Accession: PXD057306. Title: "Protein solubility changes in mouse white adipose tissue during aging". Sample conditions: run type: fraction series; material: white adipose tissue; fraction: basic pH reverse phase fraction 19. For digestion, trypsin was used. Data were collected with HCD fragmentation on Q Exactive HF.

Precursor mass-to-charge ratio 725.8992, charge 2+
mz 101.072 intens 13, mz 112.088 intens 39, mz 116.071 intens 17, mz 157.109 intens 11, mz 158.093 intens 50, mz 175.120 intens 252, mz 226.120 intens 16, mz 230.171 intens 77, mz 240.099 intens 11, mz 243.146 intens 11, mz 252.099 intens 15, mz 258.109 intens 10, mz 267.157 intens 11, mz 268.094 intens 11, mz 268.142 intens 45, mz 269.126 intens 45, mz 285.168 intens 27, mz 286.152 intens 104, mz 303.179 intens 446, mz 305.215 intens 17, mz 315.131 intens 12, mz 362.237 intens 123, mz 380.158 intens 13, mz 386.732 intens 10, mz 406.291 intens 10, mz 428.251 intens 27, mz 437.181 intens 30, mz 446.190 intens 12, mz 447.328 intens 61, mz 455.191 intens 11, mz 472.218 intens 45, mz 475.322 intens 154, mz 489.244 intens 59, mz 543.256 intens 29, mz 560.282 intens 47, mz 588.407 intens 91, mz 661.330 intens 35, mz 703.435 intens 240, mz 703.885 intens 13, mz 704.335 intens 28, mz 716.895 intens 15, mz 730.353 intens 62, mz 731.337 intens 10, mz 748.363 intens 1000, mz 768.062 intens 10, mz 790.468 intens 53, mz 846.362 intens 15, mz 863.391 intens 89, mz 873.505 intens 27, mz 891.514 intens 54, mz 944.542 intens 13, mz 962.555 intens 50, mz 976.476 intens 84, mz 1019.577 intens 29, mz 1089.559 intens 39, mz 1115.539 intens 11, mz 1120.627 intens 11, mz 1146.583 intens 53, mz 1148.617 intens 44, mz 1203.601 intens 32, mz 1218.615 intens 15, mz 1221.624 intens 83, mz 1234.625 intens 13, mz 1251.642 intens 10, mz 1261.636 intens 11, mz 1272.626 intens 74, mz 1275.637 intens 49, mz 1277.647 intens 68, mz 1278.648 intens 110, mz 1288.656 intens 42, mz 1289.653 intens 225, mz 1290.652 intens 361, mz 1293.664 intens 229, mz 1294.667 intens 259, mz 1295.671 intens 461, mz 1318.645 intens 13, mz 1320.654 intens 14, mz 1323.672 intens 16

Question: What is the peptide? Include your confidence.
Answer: (+304.21)-GIIDSTAGEQR
Conf.: 0.99

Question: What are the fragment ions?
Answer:
| m/z | ion |
|---|---|
| 175.120 | y1 |
| 303.179 | y2 |
| 489.244 | y4 |
| 560.282 | y5 |
| 661.330 | y6 |
| 748.363 | y7 |
| 863.391 | y8 |
| 976.476 | y9 |
| 1089.559 | y10 |
| 362.237 | b1 |
| 475.322 | b2 |
| 588.407 | b3 |
| 703.435 | b4 |
| 790.468 | b5 |
| 891.514 | b6 |
| 962.555 | b7 |
| 1019.577 | b8 |
| 1148.617 | b9 |
| 157.109 | y1-H2O |
| 158.093 | y1-NH3 |
| 285.168 | y2-H2O |
| 286.152 | y2-NH3 |
| 472.218 | y4-NH3 |
| 543.256 | y5-NH3 |
| 730.353 | y7-H2O |
| 731.337 | y7-NH3 |
| 846.362 | y8-NH3 |
| 873.505 | b6-H2O |
| 944.542 | b7-H2O |
| 447.328 | a2 |
| 1120.627 | a9 |
| 716.895 | prec-H2O 2+ |
| 240.099 | int(EQ-H2O) |
| 258.109 | int(EQ) |
| 315.131 | int(GEQ) |
| 101.072 | Imm-Q |
| 112.088 | Imm-R-NH3 |
| 305.215 | tag ion |